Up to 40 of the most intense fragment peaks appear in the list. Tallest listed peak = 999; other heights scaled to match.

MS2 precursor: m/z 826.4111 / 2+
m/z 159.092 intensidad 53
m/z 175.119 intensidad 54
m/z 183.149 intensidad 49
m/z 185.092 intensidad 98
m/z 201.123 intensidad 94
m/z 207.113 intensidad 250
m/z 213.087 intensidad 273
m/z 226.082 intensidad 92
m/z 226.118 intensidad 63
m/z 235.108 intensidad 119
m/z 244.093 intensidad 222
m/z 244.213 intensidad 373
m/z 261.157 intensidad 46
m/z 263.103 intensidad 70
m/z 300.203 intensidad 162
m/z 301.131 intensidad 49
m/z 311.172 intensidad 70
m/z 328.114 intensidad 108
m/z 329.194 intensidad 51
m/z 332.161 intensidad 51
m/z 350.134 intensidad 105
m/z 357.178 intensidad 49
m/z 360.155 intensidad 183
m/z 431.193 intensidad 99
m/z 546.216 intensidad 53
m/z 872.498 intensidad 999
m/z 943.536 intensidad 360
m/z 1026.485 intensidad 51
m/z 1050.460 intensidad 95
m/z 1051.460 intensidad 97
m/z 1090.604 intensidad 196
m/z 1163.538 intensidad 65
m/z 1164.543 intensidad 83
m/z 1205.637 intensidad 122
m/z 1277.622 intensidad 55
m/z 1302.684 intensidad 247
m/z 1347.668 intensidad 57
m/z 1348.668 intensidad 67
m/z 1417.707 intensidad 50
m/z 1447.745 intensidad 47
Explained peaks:
mz,ion
175.119,y1
329.194,y3
872.498,y8
943.536,y9
1090.604,y10
1205.637,y11
1302.684,y12
1417.707,y13
235.108,b2
350.134,b3
207.113,a2
185.092,int PS
213.087,int DP
263.103,int FD
328.114,int DPD
332.161,int PSF
360.155,int FDP
431.193,int PDFA
Ranking:
- SFDPDFAPSFIVGPR: very strong, 99%
PTMs: none
Formula: C78H110N18O22
Calculated monoisotopic mass: 1650.8042 Da
Error: +2.1 ppm
Explained intensity: 63%
Cleavages seen: 8 of 14
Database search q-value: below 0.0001
Source protein: Uncharacterized protein (EHI_083110, C4M755)
Position in protein: 53-67
Neutral mass: 1650.808 Da
Probable co-eluting peptide: ENIIDQSDIVAIIGETEDDKEK [z=3] - b2 244.093, b3 357.178, y9 1050.460, y10 1163.538, y12 1347.668

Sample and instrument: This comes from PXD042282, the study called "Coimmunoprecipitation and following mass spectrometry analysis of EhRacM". The sample originates from Entamoeba histolytica HM-1:IMSS. Experimental condition: strain: HM-1:IMSS; material: trophozoites; genotype: empty vector (pEhEx-HA mock); treatment: DSP crosslinking; medium: BIS medium; extract: anti-HA co-immunoprecipitation eluate. Digest: trypsin. Instrument of acquisition: Orbitrap Fusion Lumos.